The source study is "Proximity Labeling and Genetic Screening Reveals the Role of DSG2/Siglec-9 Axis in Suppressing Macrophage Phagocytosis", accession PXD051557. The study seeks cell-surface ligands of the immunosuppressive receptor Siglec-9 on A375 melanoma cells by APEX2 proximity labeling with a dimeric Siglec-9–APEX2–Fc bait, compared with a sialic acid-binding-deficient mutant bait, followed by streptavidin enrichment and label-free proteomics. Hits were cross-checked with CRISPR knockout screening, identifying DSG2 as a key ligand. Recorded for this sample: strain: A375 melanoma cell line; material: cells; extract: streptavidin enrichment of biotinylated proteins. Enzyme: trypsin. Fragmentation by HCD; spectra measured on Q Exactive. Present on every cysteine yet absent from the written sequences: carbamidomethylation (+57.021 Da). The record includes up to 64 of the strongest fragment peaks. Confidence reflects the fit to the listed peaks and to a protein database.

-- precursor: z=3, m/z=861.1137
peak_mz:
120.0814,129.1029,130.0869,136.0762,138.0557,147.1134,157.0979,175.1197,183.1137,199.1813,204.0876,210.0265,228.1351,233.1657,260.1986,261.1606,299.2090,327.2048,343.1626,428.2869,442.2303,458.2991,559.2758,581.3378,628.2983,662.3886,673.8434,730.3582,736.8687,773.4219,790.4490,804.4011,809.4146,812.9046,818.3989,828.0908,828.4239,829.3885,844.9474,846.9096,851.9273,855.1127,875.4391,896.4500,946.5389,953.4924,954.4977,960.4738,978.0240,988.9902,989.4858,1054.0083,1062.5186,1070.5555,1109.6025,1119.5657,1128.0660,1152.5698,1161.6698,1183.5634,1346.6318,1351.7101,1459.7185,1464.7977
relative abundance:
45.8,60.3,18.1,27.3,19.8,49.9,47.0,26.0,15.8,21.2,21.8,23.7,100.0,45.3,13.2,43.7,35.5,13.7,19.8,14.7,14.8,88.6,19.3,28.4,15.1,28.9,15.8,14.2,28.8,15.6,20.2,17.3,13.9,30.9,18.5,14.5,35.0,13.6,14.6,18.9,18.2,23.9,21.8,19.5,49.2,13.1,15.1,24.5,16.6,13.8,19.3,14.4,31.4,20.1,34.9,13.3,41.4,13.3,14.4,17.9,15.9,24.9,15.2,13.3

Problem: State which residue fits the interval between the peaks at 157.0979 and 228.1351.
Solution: The match is alanine (A): gap 71.0372, residue mass 71.0371.

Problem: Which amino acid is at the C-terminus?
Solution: Lysine [K].

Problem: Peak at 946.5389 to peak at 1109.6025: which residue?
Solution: The match is tyrosine (Y): gap 163.0636, residue mass 163.0633.

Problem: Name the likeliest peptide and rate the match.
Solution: VGAVDADKHHSLGGQYGVQGFPTIK, high

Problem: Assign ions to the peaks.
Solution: {"imm. F": 120.0814, "a(2)": 129.1029, "y(1)-NH3": 130.0869, "imm. Y": 136.0762, "y(1)": 147.1134, "b(2)": 157.0979, "b(3)": 228.1351, "y(2)": 260.1986, "a(4)": 299.2090, "b(4)": 327.2048, "internal GAVD": 343.1626, "b(5)": 442.2303, "y(4)": 458.2991, "b(11)^2": 559.2758, "b(7)": 628.2983, "y(6)": 662.3886, "b(15)^2": 736.8687, "y(7)-NH3": 773.4219, "y(7)": 790.4490, "b(16)^2": 818.3989, "y(24)^3": 828.0908, "y(24)^3 isotope": 828.4239, "y(16)^2": 844.9474, "b(17)^2": 846.9096, "prec-H2O^3": 855.1127, "b(9)-H2O": 875.4391, "b(18)^2": 896.4500, "y(9)": 946.5389, "b(19)^2": 960.4738, "b(20)^2": 988.9902, "b(20)^2 isotope": 989.4858, "b(21)-NH3^2": 1054.0083, "b(21)^2": 1062.5186, "y(20)^2": 1070.5555, "y(10)": 1109.6025, "y(21)-NH3^2": 1119.5657, "y(21)^2": 1128.0660, "b(23)-H2O^2": 1152.5698, "y(13)": 1351.7101, "y(14)": 1464.7977}